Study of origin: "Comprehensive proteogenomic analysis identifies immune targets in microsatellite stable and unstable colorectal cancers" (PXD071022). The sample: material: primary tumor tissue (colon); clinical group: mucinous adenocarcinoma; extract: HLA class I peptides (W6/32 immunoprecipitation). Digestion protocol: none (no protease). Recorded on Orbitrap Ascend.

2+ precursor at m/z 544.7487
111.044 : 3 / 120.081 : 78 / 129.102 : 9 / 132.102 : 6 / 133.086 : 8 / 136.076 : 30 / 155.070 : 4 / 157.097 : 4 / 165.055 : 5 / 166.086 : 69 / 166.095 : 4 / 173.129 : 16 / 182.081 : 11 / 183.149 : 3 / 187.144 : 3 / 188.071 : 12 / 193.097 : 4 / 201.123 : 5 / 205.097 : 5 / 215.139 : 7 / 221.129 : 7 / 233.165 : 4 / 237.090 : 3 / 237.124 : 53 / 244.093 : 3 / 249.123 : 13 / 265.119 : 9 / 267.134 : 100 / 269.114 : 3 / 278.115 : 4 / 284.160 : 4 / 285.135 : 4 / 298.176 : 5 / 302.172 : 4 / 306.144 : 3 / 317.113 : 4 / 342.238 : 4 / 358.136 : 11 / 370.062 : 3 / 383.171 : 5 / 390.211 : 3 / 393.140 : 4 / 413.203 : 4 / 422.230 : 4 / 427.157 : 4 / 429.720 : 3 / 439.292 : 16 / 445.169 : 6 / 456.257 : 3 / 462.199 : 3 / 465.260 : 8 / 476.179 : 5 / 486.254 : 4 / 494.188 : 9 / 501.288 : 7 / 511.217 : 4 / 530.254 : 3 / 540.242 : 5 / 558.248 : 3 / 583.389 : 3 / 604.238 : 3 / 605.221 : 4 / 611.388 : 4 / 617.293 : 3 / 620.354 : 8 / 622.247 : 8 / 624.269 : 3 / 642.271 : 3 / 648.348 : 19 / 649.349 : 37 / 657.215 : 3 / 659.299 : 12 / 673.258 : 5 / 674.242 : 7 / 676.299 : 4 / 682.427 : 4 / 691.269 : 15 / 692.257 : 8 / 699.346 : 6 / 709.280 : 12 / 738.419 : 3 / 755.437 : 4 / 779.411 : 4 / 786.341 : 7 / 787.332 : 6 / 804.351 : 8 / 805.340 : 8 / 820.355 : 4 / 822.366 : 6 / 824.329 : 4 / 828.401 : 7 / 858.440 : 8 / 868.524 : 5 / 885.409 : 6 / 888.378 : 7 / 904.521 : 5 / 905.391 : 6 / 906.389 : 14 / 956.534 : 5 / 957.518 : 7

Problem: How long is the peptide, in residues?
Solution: 9 residues.

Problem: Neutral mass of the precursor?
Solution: In daltons, 1087.483, from (m/z − 1.00728) × 2.

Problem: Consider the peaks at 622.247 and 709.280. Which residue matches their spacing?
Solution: The match is serine (S): gap 87.033, residue mass 87.032.

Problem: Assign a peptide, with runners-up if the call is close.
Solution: TYNDQSITF
Confidence: 99%
Could also be: none in contention

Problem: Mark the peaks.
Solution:
F immonium	120.081
Y immonium	136.076
y1	166.086
int(SI-CO)	173.129
int(IT-CO)	187.144
int(SI)	201.123
int(IT)	215.139
a2	237.124
int(DQ)	244.093
y2-H2O	249.123
b2	265.119
y2	267.134
int(YN)	278.115
int(SIT-H2O)	284.160
int(SIT)	302.172
int(NDQ)	358.136
int(YND)	393.140
int(NDQS)	445.169
b4-H2O	476.179
b4	494.188
b5-H2O	604.238
b5-NH3	605.221
b5	622.247
b6-H2O	691.269
b6-NH3	692.257
b6	709.280
b7-H2O	804.351
b7-NH3	805.340
b7	822.366
b8-NH3	906.389

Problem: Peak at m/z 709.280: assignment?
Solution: m/z: 709.280 | Ion: b6 | Description: the first 6 residues (TYNDQS), charge 1+